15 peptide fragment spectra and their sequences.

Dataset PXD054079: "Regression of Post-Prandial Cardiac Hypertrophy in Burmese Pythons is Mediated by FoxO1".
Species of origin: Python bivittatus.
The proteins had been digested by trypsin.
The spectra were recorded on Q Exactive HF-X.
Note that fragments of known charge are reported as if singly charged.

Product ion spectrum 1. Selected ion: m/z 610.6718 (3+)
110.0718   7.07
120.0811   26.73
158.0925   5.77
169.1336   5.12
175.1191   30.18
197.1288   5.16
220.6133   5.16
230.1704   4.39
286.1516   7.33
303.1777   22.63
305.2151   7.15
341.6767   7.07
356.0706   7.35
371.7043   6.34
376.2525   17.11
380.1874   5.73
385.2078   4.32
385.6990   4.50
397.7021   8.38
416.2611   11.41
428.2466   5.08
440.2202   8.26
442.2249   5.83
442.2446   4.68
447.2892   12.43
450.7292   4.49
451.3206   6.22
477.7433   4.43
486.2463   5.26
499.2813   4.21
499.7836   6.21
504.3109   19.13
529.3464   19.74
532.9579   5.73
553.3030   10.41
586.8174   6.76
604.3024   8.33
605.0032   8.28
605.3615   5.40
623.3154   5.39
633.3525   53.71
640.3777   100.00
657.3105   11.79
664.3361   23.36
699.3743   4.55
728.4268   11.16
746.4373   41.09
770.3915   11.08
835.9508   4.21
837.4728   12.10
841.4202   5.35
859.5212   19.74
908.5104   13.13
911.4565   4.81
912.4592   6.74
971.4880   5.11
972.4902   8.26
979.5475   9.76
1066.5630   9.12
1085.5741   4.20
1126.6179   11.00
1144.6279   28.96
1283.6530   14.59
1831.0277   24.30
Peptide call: (tmtpro)-AAGELLAAFELIQR with an aluminium ion in place of three protons (+23.958 Da); the site is not settled
Posterior probability: 90%
Species: Python bivittatus
Peaks accounted for: 120.08 immonium F | 158.09 y(1)-NH3 | 175.12 y(1) | 286.15 y(2)-NH3 | 303.18 y(2) | 305.22 intact tag | 341.68 y(5)++ | 376.25 b(1) | 416.26 y(3) | 447.29 b(2) | 450.73 y(7)++ | 486.25 y(8)++ | 504.31 b(3) | 529.35 y(4) | 605.00 p-NH3+++ | 605.36 a(4) | 633.35 b(4) | 664.34 y(5)-H2O | 728.43 b(5)-H2O | 746.44 b(5) | 859.52 b(6) | 971.49 y(8) | 1066.56 y(9)-H2O | 1283.65 b(10)-H2O

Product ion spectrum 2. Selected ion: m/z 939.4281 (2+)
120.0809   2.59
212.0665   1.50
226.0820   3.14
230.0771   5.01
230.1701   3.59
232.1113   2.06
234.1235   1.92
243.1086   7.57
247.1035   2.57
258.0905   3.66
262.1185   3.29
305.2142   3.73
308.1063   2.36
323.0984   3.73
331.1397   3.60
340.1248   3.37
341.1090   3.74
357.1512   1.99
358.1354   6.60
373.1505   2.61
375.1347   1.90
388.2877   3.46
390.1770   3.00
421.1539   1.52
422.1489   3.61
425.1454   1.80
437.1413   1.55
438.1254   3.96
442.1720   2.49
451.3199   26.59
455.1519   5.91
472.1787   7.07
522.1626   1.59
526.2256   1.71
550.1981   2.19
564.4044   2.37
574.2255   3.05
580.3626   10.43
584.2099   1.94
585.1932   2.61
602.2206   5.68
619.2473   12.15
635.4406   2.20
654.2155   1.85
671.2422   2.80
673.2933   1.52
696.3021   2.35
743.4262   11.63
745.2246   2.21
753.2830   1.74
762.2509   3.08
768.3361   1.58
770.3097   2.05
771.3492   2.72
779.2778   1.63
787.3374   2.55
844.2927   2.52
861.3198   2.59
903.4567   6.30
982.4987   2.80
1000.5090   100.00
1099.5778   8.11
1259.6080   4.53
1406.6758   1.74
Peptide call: DNQNFC(cam)VPC(cam)YEK(tmtpro)
Posterior probability: 99%
Error: +0.4 ppm
Species: Python bivittatus
Peaks accounted for: 120.08 immonium F | 212.07 b(2)-H2O | 230.08 b(2) | 234.12 internal-NF-CO | 243.11 internal-NQ | 258.09 internal-PC(cam) | 262.12 internal-NF | 305.21 intact tag | 308.11 internal-FC(cam) | 340.12 b(3)-H2O | 341.11 b(3)-NH3 | 357.15 internal-NQN | 358.14 b(3) | 390.18 internal-QNF | 421.15 internal-PC(cam)Y | 422.15 internal-NFC(cam) | 451.32 y(1) | 455.15 b(4)-NH3 | 472.18 b(4) | 550.20 internal-PC(cam)YE | 580.36 y(2) | 602.22 b(5)-NH3 | 619.25 b(5) | 743.43 y(3) | 762.25 b(6)-NH3 | 779.28 b(6) | 861.32 b(7)-NH3 | 903.46 y(4) | 982.50 y(5)-H2O | 1000.51 y(5) | 1099.58 y(6) | 1259.61 y(7) | 1406.68 y(8)

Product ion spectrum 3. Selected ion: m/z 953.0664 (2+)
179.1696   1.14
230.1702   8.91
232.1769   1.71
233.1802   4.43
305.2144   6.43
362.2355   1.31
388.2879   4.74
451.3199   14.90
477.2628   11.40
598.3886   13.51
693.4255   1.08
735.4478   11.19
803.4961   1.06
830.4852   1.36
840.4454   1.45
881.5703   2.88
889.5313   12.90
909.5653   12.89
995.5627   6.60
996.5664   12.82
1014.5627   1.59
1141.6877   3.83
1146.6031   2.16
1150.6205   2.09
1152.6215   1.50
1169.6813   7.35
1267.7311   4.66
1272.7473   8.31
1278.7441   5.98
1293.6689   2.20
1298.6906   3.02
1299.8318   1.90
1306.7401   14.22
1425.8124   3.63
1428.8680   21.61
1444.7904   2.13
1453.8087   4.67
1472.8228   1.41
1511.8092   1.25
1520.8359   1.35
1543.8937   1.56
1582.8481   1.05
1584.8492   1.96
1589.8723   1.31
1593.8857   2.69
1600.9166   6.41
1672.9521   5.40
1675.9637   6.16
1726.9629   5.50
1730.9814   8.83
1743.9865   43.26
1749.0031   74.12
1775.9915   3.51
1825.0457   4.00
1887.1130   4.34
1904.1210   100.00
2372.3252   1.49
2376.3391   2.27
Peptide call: (tmtpro)-GDK(tmtpro)PYHFK(tmtpro) at M+1
Posterior probability: 99%
Species: Python bivittatus
Peaks accounted for: 305.21 intact tag | 362.24 b(1) | 451.32 y(1) | 477.26 b(2) | 598.39 y(2) | 693.43 internal-K(tmtpro)PY | 735.45 y(3) | 830.49 internal-K(tmtpro)PYH | 881.57 a(3) | 909.57 b(3) | 995.56 y(5) | 996.57 y(5) isotope | 1141.69 a(5) | 1169.68 b(5) | 1278.74 a(6) | 1306.74 b(6) | 1425.81 a(7) | 1453.81 b(7) | 1904.12 p

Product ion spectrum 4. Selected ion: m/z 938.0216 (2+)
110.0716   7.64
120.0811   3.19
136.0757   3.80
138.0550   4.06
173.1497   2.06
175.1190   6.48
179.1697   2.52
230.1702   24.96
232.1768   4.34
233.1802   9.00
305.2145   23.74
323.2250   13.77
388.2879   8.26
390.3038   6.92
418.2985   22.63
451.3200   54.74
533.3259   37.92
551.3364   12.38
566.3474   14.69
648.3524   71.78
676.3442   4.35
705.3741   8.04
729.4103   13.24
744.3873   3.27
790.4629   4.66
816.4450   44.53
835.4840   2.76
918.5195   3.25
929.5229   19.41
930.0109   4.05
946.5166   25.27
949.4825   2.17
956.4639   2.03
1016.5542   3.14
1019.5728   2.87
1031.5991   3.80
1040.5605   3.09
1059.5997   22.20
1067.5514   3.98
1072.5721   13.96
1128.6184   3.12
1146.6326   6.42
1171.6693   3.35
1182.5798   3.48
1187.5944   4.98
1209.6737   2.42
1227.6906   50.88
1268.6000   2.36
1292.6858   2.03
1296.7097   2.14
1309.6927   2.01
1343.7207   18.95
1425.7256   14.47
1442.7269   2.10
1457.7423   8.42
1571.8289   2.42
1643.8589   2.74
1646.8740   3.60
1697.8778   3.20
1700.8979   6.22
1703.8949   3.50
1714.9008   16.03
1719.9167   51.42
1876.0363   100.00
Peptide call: (tmtpro)-LDN(deam)GLQISYDK(tmtpro)
Posterior probability: 99%
Error: +0.2 ppm
Species: Python bivittatus
Peaks accounted for: 136.08 immonium Y | 305.21 intact tag | 390.30 a(1) | 418.30 b(1) | 451.32 y(1) | 533.33 b(2) | 566.35 y(2) | 648.35 b(3) | 705.37 b(4) | 729.41 y(3) | 816.45 y(4) | 918.52 a(6) | 929.52 y(5) | 946.52 b(6) | 1031.60 a(7) | 1040.56 y(6)-NH3 | 1059.60 b(7) | 1128.62 b(8)-H2O | 1146.63 b(8) | 1209.67 y(8)-H2O | 1227.69 y(8) | 1309.69 b(9) | 1457.74 y(10)

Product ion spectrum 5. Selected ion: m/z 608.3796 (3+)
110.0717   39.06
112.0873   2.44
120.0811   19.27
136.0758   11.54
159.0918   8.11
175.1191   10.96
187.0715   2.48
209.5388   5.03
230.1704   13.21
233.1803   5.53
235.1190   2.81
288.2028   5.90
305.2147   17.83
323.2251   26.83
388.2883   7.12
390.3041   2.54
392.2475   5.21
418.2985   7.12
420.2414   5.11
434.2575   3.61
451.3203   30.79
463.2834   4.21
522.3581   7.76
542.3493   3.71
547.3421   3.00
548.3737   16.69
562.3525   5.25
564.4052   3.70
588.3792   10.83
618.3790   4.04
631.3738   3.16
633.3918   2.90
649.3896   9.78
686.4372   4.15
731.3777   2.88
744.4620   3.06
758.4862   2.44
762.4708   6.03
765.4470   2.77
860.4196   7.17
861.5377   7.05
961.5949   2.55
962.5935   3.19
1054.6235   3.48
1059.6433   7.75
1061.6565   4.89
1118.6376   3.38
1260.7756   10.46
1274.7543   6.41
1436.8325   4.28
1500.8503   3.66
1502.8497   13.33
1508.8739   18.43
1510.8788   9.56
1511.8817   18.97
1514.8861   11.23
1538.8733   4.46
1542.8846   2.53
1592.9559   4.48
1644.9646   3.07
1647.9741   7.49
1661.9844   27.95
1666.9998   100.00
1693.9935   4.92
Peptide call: (tmtpro)-SAVSLVWARPK(tmtpro) at M+1
Posterior probability: 99%
Species: Python bivittatus
Peaks accounted for: 112.09 immonium R-NH3 | 159.09 immonium W | 305.21 intact tag | 392.25 b(1) | 451.32 y(1) | 463.28 b(2) | 548.37 y(2) | 562.35 b(3) | 631.37 b(4)-H2O | 649.39 b(4) | 744.46 b(5)-H2O | 758.49 y(4)-NH3 | 762.47 b(5) | 861.54 b(6) | 961.59 y(5) | 962.59 y(5) isotope | 1260.78 y(8) | 1274.75 b(9)

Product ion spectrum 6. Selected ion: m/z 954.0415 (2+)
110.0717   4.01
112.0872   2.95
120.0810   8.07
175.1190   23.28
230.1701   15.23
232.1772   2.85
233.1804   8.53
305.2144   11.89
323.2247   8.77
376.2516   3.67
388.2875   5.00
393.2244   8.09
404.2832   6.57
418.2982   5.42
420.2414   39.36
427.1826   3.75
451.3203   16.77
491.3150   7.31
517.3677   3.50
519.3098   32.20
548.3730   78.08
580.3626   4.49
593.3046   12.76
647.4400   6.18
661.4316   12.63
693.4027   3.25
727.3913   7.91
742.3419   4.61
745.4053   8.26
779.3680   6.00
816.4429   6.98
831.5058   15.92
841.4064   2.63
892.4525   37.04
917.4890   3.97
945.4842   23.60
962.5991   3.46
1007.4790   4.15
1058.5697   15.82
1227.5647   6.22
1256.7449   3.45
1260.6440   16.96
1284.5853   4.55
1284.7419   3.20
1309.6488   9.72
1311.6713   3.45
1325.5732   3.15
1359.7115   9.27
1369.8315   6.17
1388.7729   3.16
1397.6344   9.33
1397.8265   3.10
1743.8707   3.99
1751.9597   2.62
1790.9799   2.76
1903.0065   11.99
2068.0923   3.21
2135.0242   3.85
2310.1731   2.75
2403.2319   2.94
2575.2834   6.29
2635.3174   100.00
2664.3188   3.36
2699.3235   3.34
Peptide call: (tmtpro)-DVPEAELW(ox)VPK(tmtpro)
Posterior probability: 90%
Error: -0.7 ppm
Species: Python bivittatus
Peaks accounted for: 305.21 intact tag | 420.24 b(1) | 427.18 internal-PEAE | 451.32 y(1) | 491.32 a(2) | 519.31 b(2) | 548.37 y(2) | 647.44 y(3) | 727.39 b(4)-H2O | 742.34 internal-PEAELW(ox) | 745.41 b(4) | 816.44 b(5) | 831.51 y(4)-H2O | 917.49 a(6) | 945.48 b(6) | 962.60 y(5) | 1058.57 b(7) | 1260.64 b(8) | 1359.71 b(9) | 1388.77 y(9)

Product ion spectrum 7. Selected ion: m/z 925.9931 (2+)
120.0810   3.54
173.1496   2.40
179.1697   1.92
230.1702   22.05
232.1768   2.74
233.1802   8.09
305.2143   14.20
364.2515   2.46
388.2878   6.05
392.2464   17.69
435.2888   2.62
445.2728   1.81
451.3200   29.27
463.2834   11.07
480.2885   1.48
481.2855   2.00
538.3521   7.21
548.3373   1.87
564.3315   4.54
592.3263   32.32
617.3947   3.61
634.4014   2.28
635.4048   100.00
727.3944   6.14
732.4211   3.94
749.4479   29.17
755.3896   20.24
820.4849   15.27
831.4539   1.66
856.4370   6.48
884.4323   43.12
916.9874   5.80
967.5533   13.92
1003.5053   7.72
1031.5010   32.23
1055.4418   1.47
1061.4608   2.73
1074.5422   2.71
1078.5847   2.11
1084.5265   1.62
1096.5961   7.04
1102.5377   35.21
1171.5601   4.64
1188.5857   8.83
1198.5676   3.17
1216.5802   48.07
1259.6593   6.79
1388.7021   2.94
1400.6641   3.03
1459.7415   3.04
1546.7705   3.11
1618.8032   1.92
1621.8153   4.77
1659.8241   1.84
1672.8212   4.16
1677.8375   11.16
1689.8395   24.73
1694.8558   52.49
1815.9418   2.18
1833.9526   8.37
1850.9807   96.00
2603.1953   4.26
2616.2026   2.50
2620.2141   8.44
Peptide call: (tmtpro)-SAEYEFANPSK(tmtpro)
Posterior probability: 99%
Error: +0.5 ppm
Species: Python bivittatus
Peaks accounted for: 120.08 immonium F | 305.21 intact tag | 364.25 a(1) | 392.25 b(1) | 435.29 a(2) | 445.27 b(2)-H2O | 451.32 y(1) | 463.28 b(2) | 538.35 y(2) | 564.33 a(3) | 592.33 b(3) | 617.39 y(3)-H2O | 635.40 y(3) | 727.39 a(4) | 732.42 y(4)-NH3 | 749.45 y(4) | 755.39 b(4) | 820.48 y(5) | 856.44 a(5) | 884.43 b(5) | 916.99 p-H2O++ | 967.55 y(6) | 1003.51 a(6) | 1031.50 b(6) | 1074.54 a(7) | 1078.58 y(7)-H2O | 1084.53 b(7)-H2O | 1096.60 y(7) | 1102.54 b(7) | 1188.59 a(8) | 1198.57 b(8)-H2O | 1216.58 b(8) | 1259.66 y(8) | 1388.70 y(9) | 1400.66 b(10) | 1459.74 y(10) | 1850.98 p

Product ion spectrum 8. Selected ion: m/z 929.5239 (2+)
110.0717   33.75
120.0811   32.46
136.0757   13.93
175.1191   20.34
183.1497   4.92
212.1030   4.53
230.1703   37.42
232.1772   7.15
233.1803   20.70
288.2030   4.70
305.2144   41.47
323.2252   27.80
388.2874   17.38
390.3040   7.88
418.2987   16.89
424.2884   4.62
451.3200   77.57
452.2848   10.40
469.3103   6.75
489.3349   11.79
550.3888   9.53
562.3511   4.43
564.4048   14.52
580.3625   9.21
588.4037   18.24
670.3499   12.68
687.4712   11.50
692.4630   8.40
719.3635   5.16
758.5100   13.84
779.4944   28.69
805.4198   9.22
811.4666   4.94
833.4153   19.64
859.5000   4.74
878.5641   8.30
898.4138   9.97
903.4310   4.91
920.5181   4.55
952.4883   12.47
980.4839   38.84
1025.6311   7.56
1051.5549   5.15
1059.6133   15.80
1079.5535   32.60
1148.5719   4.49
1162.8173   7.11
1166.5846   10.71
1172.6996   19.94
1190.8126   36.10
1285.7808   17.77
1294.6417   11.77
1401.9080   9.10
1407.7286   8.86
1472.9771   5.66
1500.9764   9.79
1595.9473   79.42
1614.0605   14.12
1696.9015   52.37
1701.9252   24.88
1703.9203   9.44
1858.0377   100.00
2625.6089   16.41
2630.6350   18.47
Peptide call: (tmtpro)-FW(diox)YFVSQLK(tmtpro)
Posterior probability: 90%
Error: +0.6 ppm
Species: Python bivittatus
Peaks accounted for: 120.08 immonium F | 136.08 immonium Y | 305.21 intact tag | 424.29 a(1) | 451.32 y(1) | 452.28 b(1) | 564.40 y(2) | 670.35 b(2) | 692.46 y(3) | 779.49 y(4) | 805.42 a(3) | 833.42 b(3) | 878.56 y(5) | 920.52 p-H2O++ | 952.49 a(4) | 980.48 b(4) | 1025.63 y(6) | 1051.55 a(5) | 1079.55 b(5) | 1148.57 b(6)-H2O | 1166.58 b(6) | 1294.64 b(7) | 1407.73 b(8) | 1858.04 p

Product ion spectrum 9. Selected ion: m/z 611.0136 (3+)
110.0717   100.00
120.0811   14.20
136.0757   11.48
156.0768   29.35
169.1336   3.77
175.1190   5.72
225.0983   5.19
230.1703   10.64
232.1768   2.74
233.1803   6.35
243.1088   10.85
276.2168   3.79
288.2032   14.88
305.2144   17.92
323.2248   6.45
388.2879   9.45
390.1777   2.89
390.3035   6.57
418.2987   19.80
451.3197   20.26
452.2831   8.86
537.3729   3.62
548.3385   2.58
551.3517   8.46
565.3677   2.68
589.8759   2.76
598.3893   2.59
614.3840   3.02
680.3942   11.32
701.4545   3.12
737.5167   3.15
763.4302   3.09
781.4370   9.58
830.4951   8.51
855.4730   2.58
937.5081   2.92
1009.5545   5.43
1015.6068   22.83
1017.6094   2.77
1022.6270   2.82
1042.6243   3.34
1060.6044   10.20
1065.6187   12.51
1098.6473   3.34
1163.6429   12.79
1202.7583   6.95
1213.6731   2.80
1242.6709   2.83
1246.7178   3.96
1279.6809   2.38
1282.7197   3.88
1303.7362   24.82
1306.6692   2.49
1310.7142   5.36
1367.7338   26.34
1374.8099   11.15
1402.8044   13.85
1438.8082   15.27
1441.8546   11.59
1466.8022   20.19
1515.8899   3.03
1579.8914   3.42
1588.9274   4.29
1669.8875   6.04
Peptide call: (tmtpro)-FVETIDK(tmtpro)FSH
Posterior probability: 99%
Error: +0.9 ppm
Species: Python bivittatus
Peaks accounted for: 110.07 immonium H | 120.08 immonium F | 156.08 y(1) | 225.10 y(2)-H2O | 243.11 y(2) | 305.21 intact tag | 390.18 y(3) | 452.28 b(1) | 551.35 b(2) | 680.39 b(3) | 763.43 b(4)-H2O | 781.44 b(4) | 937.51 y(5) | 1009.55 b(6) | 1441.85 b(7) | 1588.93 b(8)

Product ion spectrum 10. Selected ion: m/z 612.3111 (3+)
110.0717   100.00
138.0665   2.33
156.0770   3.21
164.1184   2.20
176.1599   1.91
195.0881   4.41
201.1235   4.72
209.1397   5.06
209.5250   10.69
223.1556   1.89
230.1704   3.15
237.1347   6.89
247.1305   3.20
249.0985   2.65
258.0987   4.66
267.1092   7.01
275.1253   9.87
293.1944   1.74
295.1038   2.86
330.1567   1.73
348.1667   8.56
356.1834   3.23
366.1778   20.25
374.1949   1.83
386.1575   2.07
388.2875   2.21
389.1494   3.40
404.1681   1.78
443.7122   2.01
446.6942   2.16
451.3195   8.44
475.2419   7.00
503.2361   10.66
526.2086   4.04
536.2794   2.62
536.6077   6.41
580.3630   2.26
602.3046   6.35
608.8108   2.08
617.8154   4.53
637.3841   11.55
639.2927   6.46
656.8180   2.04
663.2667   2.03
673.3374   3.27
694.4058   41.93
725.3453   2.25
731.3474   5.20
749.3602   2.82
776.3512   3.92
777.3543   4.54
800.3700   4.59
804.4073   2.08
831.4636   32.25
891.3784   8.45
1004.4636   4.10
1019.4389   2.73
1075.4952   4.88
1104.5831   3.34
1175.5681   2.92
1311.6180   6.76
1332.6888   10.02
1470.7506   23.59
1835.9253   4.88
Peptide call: VEHHVEC(cam)IHGGEK(tmtpro)
Posterior probability: 99%
Error: -0.1 ppm
Species: Python bivittatus
Peaks accounted for: 110.07 immonium H | 195.09 internal-HG | 201.12 a(2) | 209.14 internal-HV-CO | 237.13 internal-HV | 247.13 internal-HH-CO | 249.10 internal-EH-H2O | 267.11 internal-EH | 275.13 internal-HH | 348.17 b(3)-H2O | 366.18 b(3) | 374.19 internal-HHV | 386.16 internal-EHH-H2O | 389.15 internal-VEC(cam) | 404.17 internal-EHH | 451.32 y(1) | 475.24 a(4) | 503.24 b(4) | 526.21 internal-HVEC(cam) | 580.36 y(2) | 602.30 b(5) | 637.38 y(3) | 694.41 y(4) | 731.35 b(6) | 831.46 y(5) | 891.38 b(7) | 1004.46 b(8) | 1104.58 y(7) | 1332.69 y(9)

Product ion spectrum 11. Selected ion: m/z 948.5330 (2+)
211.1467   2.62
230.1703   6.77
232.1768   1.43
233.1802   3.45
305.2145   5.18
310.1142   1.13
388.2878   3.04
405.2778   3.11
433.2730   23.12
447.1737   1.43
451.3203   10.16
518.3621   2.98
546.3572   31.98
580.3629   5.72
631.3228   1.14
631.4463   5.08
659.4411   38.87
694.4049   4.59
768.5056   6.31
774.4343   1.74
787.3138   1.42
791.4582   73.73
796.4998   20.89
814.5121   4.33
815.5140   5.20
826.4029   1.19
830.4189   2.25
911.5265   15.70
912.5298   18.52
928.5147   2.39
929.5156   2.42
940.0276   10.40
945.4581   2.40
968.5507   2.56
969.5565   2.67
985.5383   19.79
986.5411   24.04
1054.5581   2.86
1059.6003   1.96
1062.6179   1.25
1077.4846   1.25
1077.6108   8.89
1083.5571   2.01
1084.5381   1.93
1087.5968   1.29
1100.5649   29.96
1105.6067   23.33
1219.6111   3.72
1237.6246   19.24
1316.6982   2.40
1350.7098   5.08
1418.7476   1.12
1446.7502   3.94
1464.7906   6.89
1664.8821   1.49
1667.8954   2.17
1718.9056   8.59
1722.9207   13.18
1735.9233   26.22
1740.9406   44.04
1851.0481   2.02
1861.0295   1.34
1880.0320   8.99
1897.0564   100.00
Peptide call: (tmtpro)-QLIHN(deam)GHPNEK(tmtpro)
Posterior probability: 99%
Error: +0.2 ppm
Species: Python bivittatus
Peaks accounted for: 305.21 intact tag | 310.11 internal-HN(deam)G | 405.28 a(1) | 433.27 b(1) | 447.17 internal-HN(deam)GH | 451.32 y(1) | 518.36 a(2) | 546.36 b(2) | 580.36 y(2) | 631.45 a(3) | 659.44 b(3) | 694.40 y(3) | 768.51 a(4) | 774.43 y(4)-NH3 | 791.46 y(4) | 796.50 b(4) | 911.53 b(5) | 928.51 y(5) | 929.52 y(5) isotope | 940.03 p-NH3++ | 968.55 b(6) | 969.56 b(6) isotope | 985.54 y(6) | 986.54 y(6) isotope | 1077.61 a(7) | 1087.60 b(7)-H2O | 1100.56 y(7) | 1105.61 b(7) | 1219.61 y(8)-H2O | 1237.62 y(8) | 1316.70 b(9) | 1350.71 y(9)

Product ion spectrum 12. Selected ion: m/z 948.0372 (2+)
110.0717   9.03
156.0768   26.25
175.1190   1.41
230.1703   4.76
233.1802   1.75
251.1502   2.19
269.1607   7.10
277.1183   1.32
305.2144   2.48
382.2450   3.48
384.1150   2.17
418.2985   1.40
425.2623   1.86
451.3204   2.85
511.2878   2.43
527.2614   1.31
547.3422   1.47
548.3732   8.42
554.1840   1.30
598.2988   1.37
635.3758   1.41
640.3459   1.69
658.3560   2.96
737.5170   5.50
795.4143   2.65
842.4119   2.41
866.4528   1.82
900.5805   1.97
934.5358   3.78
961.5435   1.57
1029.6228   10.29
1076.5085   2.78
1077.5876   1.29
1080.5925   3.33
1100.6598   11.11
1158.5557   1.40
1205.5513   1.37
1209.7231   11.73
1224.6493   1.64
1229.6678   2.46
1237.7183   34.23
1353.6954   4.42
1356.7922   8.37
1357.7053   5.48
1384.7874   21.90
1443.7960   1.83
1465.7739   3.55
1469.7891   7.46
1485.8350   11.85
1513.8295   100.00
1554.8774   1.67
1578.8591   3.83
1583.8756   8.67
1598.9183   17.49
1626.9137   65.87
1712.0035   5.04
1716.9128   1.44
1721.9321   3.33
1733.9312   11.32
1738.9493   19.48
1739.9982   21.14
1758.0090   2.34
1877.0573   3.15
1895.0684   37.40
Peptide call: (tmtpro)-K(tmtpro)YEAHFELLH
Posterior probability: 99%
Error: +0.0 ppm
Species: Python bivittatus
Peaks accounted for: 110.07 immonium H | 156.08 y(1) | 251.15 y(2)-H2O | 269.16 y(2) | 277.12 internal-FE | 305.21 intact tag | 382.25 y(3) | 511.29 y(4) | 527.26 internal-HFEL | 640.35 y(5)-H2O | 658.36 y(5) | 737.52 b(1) | 795.41 y(6) | 866.45 y(7) | 900.58 b(2) | 1029.62 b(3) | 1100.66 b(4) | 1158.56 y(9) | 1209.72 a(5) | 1237.72 b(5) | 1356.79 a(6) | 1384.79 b(6) | 1485.84 a(7) | 1513.83 b(7) | 1598.92 a(8) | 1626.91 b(8) | 1712.00 a(9) | 1740.00 b(9) | 1895.07 p

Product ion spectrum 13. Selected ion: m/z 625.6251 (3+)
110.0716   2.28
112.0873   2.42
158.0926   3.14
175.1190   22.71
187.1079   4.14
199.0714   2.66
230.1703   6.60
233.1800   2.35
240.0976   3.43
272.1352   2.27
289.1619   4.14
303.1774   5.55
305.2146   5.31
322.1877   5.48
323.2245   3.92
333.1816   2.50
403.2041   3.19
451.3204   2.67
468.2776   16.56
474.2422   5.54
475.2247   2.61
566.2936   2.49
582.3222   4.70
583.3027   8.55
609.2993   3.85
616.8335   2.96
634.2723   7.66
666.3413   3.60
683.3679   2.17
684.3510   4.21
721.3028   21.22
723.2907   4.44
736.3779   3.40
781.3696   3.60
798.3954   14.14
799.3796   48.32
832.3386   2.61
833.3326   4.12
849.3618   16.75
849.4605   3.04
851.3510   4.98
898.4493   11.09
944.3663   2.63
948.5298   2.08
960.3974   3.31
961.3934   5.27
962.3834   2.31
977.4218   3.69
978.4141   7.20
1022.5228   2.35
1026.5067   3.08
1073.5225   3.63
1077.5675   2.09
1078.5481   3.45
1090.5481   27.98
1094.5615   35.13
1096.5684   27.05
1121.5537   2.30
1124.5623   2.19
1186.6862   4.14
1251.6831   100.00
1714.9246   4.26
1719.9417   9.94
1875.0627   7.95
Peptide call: (tmtpro)-YN(deam)TDVQQSC(cam)ANNR
Posterior probability: 95%
Error: -0.8 ppm
Species: Python bivittatus
Peaks accounted for: 112.09 immonium R-NH3 | 158.09 y(1)-NH3 | 175.12 y(1) | 272.14 y(2)-NH3 | 289.16 y(2) | 305.21 intact tag | 403.20 y(3) | 468.28 b(1) | 474.24 y(4) | 583.30 b(2) | 634.27 y(5) | 666.34 b(3)-H2O | 684.35 b(3) | 721.30 y(6) | 781.37 b(4)-H2O | 799.38 b(4) | 832.34 y(7)-NH3 | 849.36 y(7) | 898.45 b(5) | 960.40 y(8)-NH3 | 977.42 y(8) | 1026.51 b(6)

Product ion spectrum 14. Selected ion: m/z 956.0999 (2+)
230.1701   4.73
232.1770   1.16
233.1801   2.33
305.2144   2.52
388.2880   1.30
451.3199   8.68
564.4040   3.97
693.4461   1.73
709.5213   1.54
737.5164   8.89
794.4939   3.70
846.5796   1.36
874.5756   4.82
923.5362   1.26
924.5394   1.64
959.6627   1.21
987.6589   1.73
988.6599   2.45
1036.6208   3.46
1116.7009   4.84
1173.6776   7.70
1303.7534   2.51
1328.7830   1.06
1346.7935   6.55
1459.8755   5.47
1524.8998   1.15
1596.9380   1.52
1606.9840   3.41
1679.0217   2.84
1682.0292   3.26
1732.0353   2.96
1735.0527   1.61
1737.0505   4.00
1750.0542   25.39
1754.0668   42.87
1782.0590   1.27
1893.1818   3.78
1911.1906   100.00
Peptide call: (tmtpro)-K(tmtpro)HLETEIK(tmtpro) at M+1
Posterior probability: 99%
Species: Python bivittatus
Peaks accounted for: 305.21 intact tag | 451.32 y(1) | 564.40 y(2) | 693.45 y(3) | 709.52 a(1) | 737.52 b(1) | 794.49 y(4) | 846.58 a(2) | 874.58 b(2) | 923.54 y(5) | 924.54 y(5) isotope | 959.66 a(3) | 987.66 b(3) | 988.66 b(3) isotope | 1036.62 y(6) | 1116.70 b(4) | 1173.68 y(7) | 1328.78 b(6)-H2O | 1346.79 b(6) | 1459.88 b(7)

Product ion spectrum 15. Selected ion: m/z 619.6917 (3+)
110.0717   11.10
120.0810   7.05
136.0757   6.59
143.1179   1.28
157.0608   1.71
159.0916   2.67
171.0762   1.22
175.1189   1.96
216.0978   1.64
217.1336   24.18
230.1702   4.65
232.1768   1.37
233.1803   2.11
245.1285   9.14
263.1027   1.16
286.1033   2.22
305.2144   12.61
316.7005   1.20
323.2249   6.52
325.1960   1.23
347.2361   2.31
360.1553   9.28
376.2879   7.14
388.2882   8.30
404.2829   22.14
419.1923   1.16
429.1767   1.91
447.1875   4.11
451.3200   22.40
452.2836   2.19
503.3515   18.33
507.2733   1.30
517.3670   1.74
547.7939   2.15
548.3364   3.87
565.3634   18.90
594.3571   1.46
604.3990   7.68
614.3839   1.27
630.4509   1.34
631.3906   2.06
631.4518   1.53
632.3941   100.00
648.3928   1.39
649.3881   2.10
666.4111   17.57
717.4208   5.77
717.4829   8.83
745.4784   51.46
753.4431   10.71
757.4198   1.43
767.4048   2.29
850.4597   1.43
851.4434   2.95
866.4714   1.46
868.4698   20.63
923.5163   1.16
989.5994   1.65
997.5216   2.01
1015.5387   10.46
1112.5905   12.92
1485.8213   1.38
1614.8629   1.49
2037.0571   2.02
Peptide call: (tmtpro)-VVEIPFN(deam)STNK(tmtpro)
Posterior probability: 99%
Error: -0.4 ppm
Species: Python bivittatus
Peaks accounted for: 120.08 immonium F | 216.10 internal-TN | 217.13 internal-PF-CO | 245.13 internal-PF | 263.10 internal-FN(deam) | 305.21 intact tag | 325.20 y(3)-NH3++ | 360.16 internal-PFN(deam) | 376.29 a(1) | 404.28 b(1) | 447.19 internal-PFN(deam)S | 451.32 y(1) | 503.35 b(2) | 547.79 y(7)-H2O++ | 548.34 y(2)-NH3 | 565.36 y(2) | 604.40 a(3) | 614.38 b(3)-H2O | 632.39 b(3) | 649.39 y(3)-NH3 | 666.41 y(3) | 717.48 a(4) | 745.48 b(4) | 753.44 y(4) | 850.46 y(5)-H2O | 851.44 y(5)-NH3 | 868.47 y(5) | 989.60 b(6) | 997.52 y(6)-H2O | 1015.54 y(6) | 1112.59 y(7)